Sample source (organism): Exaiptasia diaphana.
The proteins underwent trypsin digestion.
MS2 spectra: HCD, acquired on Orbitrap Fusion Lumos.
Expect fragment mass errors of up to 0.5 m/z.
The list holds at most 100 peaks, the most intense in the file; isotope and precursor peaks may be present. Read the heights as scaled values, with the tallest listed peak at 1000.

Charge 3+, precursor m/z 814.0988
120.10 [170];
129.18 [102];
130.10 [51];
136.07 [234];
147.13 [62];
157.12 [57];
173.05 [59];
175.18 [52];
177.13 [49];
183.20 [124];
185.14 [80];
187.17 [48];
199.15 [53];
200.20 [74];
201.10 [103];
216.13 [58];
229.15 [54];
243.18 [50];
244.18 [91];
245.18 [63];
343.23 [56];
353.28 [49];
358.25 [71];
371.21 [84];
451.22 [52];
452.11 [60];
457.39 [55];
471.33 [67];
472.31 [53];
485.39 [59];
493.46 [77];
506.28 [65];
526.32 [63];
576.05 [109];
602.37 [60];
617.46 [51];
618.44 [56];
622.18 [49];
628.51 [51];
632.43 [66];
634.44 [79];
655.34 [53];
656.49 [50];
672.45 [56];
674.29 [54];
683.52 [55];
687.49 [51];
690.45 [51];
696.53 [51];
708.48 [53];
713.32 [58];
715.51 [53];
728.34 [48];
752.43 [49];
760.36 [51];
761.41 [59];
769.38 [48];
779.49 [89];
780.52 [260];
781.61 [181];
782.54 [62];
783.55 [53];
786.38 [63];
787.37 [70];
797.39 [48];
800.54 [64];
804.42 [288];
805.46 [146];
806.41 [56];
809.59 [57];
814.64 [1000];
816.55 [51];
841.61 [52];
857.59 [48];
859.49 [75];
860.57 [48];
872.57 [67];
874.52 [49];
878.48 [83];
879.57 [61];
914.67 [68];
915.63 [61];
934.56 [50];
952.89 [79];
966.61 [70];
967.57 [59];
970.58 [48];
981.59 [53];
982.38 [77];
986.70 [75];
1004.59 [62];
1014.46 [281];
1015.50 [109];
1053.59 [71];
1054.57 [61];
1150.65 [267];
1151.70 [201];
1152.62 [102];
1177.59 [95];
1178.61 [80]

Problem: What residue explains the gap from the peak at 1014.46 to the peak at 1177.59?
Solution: The gap is 163.13, which matches tyrosine (Y), residue mass 163.06.

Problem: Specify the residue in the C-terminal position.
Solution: Lysine, written K.

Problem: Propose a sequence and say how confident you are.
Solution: KDDFPSNPIYLPSSVPFLLYK - 99%

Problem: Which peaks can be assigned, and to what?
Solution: 147.13: y1, 683.52: y5, 780.52: y6, 966.61: y8, 1053.59: y9, 1150.65: y10, 576.05: y10^2, 632.43: y11^2, 244.18: b2, 506.28: b4, 804.42: b7, 451.22: b8^2, 1014.46: b9, 1177.59: b10, 129.18: y1-H2O, 786.38: b7-H2O, 787.37: b7-NH3, 216.13: a2, 120.10: Imm-F, 136.07: Imm-Y, 805.46: b7 M+1, 1015.50: b9 M+1, 1151.70: y10 M+1, 1178.61: b10 M+1